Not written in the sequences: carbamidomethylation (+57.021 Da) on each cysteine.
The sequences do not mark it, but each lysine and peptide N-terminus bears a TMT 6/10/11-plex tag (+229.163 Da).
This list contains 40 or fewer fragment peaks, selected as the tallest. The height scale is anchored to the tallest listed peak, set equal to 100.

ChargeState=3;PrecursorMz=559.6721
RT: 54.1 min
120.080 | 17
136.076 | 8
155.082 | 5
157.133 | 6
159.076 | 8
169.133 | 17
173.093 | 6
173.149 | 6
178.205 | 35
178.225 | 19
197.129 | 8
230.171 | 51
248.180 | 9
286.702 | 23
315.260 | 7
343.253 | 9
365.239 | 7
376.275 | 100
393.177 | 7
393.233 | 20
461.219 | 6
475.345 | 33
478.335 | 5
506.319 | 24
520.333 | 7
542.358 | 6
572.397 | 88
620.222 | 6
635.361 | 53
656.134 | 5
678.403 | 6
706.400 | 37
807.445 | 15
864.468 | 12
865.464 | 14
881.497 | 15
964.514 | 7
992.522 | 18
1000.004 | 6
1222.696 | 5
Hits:
* YLEATGQLPVK, 0.99
PTMs: only the fixed ones | Error: +1.8 ppm | Bonds covered: 10 of 10 | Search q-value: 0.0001 | Source protein: Elongation factor G, mitochondrial (Gfm1, Q8K0D5) | Order taken from the database: none
Labelled peaks:
immonium Y 136.076
int(AT-H2O) 155.082
int(TG) 159.076
int(PV-CO) 169.133
int(AT) 173.093
int(PV) 197.129
intact tag 230.171
y3++ 286.702
a1 365.239
y1 376.275
b1 393.233
y2 475.345
b2 506.319
y3 572.397
b3 635.361
a4 678.403
b4 706.400
b5 807.445
b6 864.468
b7 992.522

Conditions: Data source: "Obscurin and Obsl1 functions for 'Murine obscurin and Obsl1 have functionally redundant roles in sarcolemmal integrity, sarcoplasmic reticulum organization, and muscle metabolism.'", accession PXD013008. The sample analysed here came from Mus musculus. Conditions of this sample: run type: fraction series; material: tibialis anterior muscle. Digest: trypsin. The fragmentation method was HCD, and the measurements were made on LTQ Orbitrap Elite.